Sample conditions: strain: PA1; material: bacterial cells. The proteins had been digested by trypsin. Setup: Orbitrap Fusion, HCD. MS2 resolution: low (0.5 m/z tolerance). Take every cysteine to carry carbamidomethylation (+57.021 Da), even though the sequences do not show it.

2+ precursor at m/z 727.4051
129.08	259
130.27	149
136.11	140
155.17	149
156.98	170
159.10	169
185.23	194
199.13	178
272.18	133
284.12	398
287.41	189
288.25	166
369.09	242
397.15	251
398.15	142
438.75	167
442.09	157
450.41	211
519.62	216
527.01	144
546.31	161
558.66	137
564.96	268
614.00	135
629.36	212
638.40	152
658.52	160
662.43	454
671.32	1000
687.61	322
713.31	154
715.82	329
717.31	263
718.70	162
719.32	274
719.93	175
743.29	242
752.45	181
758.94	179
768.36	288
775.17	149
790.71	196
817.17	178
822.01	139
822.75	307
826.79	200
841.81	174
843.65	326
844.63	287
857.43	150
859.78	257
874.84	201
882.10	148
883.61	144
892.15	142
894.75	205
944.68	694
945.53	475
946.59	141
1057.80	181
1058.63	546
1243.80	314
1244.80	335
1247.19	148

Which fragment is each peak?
{"658.52": "y5", "843.65": "y7", "944.68": "y8", "1057.80": "y9", "1243.80": "y11", "671.32": "y12^2+", "397.15": "b4", "718.70": "precursor-18^2+", "945.53": "y8 iso1"}

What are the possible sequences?
LPGEITGQIQELR, 98%

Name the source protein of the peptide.
Thioredoxin domain-containing protein (TK0001_4503, A0A2N9AUT4), residues 45 to 57 (other genes whose proteins hold it: 2).